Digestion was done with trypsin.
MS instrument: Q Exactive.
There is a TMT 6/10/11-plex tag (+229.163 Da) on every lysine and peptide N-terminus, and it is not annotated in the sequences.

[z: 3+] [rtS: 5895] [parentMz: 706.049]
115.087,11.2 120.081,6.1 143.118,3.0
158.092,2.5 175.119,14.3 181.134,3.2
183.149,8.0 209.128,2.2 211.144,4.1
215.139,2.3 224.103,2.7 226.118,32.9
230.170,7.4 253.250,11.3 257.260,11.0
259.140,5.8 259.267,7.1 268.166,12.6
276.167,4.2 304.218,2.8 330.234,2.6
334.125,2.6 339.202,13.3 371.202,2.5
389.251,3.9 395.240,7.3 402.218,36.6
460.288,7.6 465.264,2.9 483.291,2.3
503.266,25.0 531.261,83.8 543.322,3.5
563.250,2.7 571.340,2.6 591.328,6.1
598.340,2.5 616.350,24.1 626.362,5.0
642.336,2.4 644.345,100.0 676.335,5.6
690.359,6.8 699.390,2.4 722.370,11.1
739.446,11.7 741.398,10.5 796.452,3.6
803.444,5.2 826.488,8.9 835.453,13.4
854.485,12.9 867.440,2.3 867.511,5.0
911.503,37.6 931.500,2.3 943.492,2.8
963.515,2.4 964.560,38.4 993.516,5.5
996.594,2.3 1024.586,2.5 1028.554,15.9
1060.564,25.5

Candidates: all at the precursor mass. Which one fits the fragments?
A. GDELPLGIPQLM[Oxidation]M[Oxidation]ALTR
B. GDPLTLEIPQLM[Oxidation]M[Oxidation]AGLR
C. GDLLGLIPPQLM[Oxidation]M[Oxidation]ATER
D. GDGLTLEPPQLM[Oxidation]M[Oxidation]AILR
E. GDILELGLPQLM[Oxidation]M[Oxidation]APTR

A: GDELPLGIPQLM[Oxidation]M[Oxidation]ALTR.

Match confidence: secure
Labelled peaks: 158.092: y1-NH3, 175.119: y1, 183.149: internal LP-CO, 211.144: internal LP, 215.139: internal LT, 226.118: internal PQ, 230.170: intact tag, 259.140: y2-NH3, 268.166: internal PLG, 276.167: y2, 339.202: internal IPQ, 389.251: y3, 402.218: b2, 460.288: y4, 503.266: a3, 531.261: b3, 543.322: y5-CH4SO, 616.350: a4, 644.345: b4, 690.359: y6-CH4SO, 741.398: b5, 803.444: y7-CH4SO, 826.488: a6, 854.485: b6, 867.440: y7, 911.503: b7, 931.500: y8-CH4SO, 996.594: a8, 1024.586: b8, 1028.554: y9-CH4SO